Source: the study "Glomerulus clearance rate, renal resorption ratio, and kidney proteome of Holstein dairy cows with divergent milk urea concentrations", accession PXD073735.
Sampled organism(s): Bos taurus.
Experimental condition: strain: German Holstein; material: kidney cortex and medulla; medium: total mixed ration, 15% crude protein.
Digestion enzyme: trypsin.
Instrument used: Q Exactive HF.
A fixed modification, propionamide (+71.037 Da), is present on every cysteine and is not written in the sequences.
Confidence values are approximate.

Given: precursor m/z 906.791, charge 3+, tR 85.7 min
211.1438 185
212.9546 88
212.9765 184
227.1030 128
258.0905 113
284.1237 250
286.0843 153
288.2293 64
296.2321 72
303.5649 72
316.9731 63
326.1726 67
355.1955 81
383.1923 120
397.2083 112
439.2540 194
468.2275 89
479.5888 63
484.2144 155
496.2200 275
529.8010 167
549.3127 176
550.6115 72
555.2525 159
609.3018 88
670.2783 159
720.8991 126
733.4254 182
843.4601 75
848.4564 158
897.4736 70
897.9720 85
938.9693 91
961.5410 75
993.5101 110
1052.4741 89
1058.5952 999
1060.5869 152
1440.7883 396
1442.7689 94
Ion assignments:
m/z 211.1438: int PI
m/z 227.1030: int PE
m/z 258.0905: a2
m/z 284.1237: int DPA
m/z 286.0843: b2
m/z 383.1923: int PEGV
m/z 397.2083: int IDPA
m/z 439.2540: int PIID
m/z 468.2275: a4
m/z 484.2144: int PAWE
m/z 496.2200: b4
m/z 529.8010: y10^2
m/z 549.3127: y5
m/z 555.2525: int PAWEA
m/z 609.3018: b5
m/z 720.8991: y14^2
m/z 733.4254: y7
m/z 848.4564: y8
m/z 961.5410: y9
m/z 1058.5952: y10
m/z 1440.7883: y14
Candidates: {"(pyro)-QCPIIDPAWEAPEGVPIDAIIFGGR": "90%"}
Chemical formula: C125H188N30O36S
Matched intensity: 71%
Cleavages seen: 9 of 24
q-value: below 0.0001
Protein match: Phosphoenolpyruvate carboxykinase [GTP], mitochondrial (PCK2, F1MDS3)
Residues: 430-454
Taxon: Bos taurus
Order not shown by the fragments: Q1-C2, P3-I4, D6-A11, P12-V15, A19-I20, I21-R25